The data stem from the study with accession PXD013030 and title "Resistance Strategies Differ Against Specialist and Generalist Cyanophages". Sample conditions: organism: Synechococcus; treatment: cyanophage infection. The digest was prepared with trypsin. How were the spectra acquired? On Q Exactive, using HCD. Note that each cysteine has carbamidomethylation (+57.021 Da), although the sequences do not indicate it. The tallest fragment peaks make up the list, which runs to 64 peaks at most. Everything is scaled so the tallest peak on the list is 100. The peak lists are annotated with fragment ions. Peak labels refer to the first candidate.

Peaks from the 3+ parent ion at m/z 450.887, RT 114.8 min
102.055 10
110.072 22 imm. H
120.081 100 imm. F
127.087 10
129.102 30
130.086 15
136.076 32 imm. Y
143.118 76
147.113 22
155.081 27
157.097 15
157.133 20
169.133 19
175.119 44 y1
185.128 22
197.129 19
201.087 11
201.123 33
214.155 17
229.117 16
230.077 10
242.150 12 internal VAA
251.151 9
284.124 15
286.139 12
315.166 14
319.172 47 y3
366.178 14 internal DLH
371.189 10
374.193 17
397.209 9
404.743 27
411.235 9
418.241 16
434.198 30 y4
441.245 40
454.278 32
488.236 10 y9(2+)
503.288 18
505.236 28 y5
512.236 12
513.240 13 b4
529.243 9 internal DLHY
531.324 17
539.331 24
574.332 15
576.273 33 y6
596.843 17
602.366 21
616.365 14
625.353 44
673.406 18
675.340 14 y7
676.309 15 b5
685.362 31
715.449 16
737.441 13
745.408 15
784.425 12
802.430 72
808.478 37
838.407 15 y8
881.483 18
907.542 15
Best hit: FDLHYVAADGSR (0.99)
Mods: none
Formula: C60H87N17O19
Calculated mass: 1349.6364 Da
Bond coverage: 8 of 11
Precursor neutral mass: 1349.639 Da